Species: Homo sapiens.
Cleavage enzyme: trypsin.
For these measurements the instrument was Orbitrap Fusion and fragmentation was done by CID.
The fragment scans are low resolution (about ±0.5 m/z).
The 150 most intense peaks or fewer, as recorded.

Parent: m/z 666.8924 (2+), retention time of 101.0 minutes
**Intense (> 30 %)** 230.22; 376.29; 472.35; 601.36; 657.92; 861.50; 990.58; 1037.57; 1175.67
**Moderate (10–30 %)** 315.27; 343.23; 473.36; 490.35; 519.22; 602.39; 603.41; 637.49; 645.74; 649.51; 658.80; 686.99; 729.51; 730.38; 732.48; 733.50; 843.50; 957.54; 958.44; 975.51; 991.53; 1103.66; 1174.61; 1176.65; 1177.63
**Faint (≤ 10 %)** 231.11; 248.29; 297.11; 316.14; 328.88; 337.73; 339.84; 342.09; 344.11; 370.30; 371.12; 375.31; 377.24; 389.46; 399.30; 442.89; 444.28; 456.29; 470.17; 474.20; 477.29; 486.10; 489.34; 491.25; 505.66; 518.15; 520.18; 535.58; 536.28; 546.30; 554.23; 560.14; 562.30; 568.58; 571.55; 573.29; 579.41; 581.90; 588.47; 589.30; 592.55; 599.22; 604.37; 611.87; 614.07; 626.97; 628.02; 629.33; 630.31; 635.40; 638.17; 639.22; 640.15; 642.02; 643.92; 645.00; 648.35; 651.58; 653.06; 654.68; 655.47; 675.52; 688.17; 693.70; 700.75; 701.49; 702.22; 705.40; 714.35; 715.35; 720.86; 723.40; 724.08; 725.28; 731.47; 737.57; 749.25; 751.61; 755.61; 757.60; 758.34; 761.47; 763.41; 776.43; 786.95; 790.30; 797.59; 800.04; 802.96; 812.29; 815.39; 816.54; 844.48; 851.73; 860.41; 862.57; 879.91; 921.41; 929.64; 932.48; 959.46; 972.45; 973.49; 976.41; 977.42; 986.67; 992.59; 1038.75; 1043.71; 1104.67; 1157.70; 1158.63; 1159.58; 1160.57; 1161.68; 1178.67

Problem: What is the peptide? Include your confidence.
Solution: [TMT6plex]-IEEELNK[TMT6plex] [85%] / [TMT6plex]-LEEEINK[TMT6plex] [10%]
The sequence fits with Ile and with Leu.

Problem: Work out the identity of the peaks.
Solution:
| m/z | ion |
|---|---|
| 315.27 | a1 |
| 343.23 | b1 |
| 376.29 | y1 |
| 377.24 | y1 isotope |
| 444.28 | a2 |
| 472.35 | b2 |
| 490.35 | y2 |
| 491.25 | y2 isotope |
| 601.36 | b3 |
| 602.39 | b3 isotope |
| 603.41 | y3 |
| 604.37 | y3 isotope |
| 657.92 | precursor-H2O++ |
| 730.38 | b4 |
| 731.47 | b4 isotope |
| 732.48 | y4 |
| 843.50 | b5 |
| 861.50 | y5 |
| 862.57 | y5 isotope |
| 957.54 | b6 |
| 958.44 | b6 isotope |
| 990.58 | y6 |
| 991.53 | y6 isotope |

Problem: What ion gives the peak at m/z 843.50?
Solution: The ion b5 gives the peak at m/z 843.50; it corresponds to the first 5 residues (IEEEL), charge 1+.

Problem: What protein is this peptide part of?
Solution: Sodium-dependent neutral amino acid transporter B(0)AT2 (SLC6A15, Q9H2J7), residues 428 to 434; number of other genes with the same peptide: 1.